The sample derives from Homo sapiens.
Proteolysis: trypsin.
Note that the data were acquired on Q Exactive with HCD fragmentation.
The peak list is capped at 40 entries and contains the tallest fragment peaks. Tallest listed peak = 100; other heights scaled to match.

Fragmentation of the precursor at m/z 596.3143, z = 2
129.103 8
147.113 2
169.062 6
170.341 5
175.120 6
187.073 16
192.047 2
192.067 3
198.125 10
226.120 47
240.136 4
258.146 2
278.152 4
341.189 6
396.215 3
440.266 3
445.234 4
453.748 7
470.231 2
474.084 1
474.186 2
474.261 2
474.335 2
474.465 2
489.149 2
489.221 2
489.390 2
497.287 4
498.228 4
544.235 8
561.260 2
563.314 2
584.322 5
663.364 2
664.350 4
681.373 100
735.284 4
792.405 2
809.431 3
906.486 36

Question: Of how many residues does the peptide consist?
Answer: Residues: 12.

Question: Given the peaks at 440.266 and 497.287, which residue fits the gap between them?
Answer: Delta = 57.021; match: glycine (G) (residue mass 57.021).

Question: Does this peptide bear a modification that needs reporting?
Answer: Negative.

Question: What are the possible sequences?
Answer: EGVPQPSGPPAR
Reliability: 0.99

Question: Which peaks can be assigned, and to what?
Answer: 169.062 [b2-H2O], 175.120 [y1], 187.073 [b2], 198.125 [int. PQ-CO], 226.120 [int. PQ], 258.146 [a3], 341.189 [y7++], 396.215 [y8-H2O++], 440.266 [y4], 445.234 [y9-NH3++], 453.748 [y9++], 497.287 [y5], 584.322 [y6], 663.364 [y7-H2O], 664.350 [y7-NH3], 681.373 [y7], 792.405 [y8-NH3], 809.431 [y8], 906.486 [y9]

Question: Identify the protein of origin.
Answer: DNA excision repair protein ERCC-1 (ERCC1, P07992), residues 8 to 19.